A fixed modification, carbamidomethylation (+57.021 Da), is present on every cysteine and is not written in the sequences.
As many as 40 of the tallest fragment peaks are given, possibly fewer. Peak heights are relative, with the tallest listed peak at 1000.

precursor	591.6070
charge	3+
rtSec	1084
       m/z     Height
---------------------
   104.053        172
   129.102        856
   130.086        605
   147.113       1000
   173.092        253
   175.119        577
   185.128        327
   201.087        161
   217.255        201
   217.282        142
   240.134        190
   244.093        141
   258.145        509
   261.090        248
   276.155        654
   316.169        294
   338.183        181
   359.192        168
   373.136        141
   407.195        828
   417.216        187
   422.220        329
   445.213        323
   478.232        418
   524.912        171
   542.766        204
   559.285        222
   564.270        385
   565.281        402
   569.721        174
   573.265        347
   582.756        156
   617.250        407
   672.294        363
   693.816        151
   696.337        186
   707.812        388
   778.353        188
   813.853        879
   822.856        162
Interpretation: AEGEREEEGRAEAPDK - fairly high, 90%
Modifications: none
Monoisotopic mass: 1771.7973 Da
Precursor mass error: +1.1 ppm
Explained intensity: 42%
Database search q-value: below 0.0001
Protein's organism: Homo sapiens
Measured neutral mass: 1771.799 Da
Interpreted peaks: y1 147.11, y3 359.19, y8 2+ 422.22, y14 3+ 524.91, b2 201.09, b6 672.29, b13 2+ 707.81, b15 2+ 813.85, y1-H2O 129.10, y1-NH3 130.09, y9-NH3 2+ 478.23, y14-NH3 2+ 778.35, a2 173.09

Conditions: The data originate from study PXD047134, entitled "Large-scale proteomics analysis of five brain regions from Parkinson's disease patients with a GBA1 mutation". The sample is from Homo sapiens. Experimental condition: material: brain tissue; clinical group: idiopathic Parkinson's disease. Digestion protease: trypsin. These are HCD spectra acquired on Q Exactive HF.